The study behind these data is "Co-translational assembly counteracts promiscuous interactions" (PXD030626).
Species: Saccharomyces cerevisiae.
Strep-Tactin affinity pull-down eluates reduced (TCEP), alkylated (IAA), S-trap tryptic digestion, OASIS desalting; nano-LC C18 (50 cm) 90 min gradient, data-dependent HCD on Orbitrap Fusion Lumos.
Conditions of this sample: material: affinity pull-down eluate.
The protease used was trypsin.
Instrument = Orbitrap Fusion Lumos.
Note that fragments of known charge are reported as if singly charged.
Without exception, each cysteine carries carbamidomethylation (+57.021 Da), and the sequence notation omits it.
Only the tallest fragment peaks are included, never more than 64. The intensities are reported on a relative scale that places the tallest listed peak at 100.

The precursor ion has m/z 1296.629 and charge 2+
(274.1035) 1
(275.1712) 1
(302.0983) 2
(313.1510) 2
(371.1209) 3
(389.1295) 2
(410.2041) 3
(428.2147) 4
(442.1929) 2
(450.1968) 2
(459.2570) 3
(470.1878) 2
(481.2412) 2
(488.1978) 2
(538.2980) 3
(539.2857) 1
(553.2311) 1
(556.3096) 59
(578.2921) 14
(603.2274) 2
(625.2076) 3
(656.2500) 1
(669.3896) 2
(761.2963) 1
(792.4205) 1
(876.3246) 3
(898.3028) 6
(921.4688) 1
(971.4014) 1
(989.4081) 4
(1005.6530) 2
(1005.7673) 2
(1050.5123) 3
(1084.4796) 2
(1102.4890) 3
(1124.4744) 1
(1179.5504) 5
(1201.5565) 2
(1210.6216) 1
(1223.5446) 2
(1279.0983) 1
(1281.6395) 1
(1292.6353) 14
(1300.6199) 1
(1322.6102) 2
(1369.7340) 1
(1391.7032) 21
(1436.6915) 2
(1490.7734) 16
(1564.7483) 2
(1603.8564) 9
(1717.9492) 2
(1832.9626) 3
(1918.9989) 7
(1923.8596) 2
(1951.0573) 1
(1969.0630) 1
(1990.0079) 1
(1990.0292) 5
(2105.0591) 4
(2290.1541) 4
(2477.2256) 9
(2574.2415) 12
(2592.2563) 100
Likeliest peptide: DGESVDASDLLVVLEEETLPPSQK plus a sodium ion in place of a proton (+21.982 Da), site not determined
How sure: probable
Protein match: Pyruvate carboxylase 2 (PYC2, P32327)
Location: 1156-1179
Species: Saccharomyces cerevisiae
Peak annotations: precursor 2592.2563, y5 556.3096, y12 1391.7032, y13 1490.7734, y11 1292.6353, y23 2477.2256, y14 1603.8564, y17 1918.9989, y10 1179.5504, y18 1990.0292, b10 989.4081, y19 2105.0591, b11 1102.4890, b4-18 371.1209, y4 459.2570, y9 1050.5123, b9 876.3246, y5-18 538.2980, PPSQ internal 410.2041, b5-18 470.1878, b3 302.0983, b4 389.1295, b12 1201.5565, b6 603.2274, b5 488.1978, y6 669.3896, b18 1923.8596, PSQ internal 313.1510, b11-18 1084.4796, y8 921.4688, a3 274.1035, b7-18 656.2500, b13 1300.6199, y2 275.1712, b10-18 971.4014, y5-17 539.2857, b8 761.2963